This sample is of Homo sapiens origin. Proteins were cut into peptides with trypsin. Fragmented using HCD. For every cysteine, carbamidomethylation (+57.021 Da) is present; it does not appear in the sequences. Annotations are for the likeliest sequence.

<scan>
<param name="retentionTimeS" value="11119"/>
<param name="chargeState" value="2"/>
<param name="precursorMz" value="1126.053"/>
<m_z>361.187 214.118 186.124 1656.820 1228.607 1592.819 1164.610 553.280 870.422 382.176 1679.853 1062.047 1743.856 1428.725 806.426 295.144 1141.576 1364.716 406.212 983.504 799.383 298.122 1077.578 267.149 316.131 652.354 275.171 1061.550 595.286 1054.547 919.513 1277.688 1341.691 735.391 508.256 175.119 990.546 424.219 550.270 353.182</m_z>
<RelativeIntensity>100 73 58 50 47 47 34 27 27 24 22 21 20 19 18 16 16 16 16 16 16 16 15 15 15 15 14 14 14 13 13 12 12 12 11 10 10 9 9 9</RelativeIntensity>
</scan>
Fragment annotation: 275.171 y3 +GAK | 406.212 y4 +M | 553.280 y5 +F | 652.354 y6 +V | 799.383 y7 +M[+15.9949] | 870.422 y8 +A | 983.504 y9 +L | 1054.547 y10 +A | 1141.576 y11 +S | 1228.607 y12 +S | 1341.691 y13 +I | 1428.725 y14 +S | 1656.820 y16 +PM | 1743.856 y17 +S | 214.118 b2 +NV | 361.187 b3 +F | 508.256 b4 +F | 595.286 b5 +S | 735.391 y7-CH4SO | 806.426 y8-CH4SO | 919.513 y9-CH4SO | 990.546 y10-CH4SO | 1077.578 y11-CH4SO | 1164.610 y12-CH4SO | 1277.688 y13-CH4SO | 1364.716 y14-CH4SO | 1592.819 y16-CH4SO | 1679.853 y17-CH4SO | 186.124 a2 | 267.149 internal FF-CO | 295.144 internal FF | 298.122 internal SPM-H2O | 316.131 internal SPM | 382.176 internal FFS
Likeliest peptide: NVFFSPMSISSALAM[+15.9949]VFMGAK (prob. 99%)
Modified residues: oxidation on M15; Elemental formula: C102H159N23O28S3; Monoisotopic mass: 2250.0887 Da; Matched intensity: 92%; Observed mass: 2250.091 Da; Order not fixed by the main ion series: N1-V2, P6-M7, G19-K21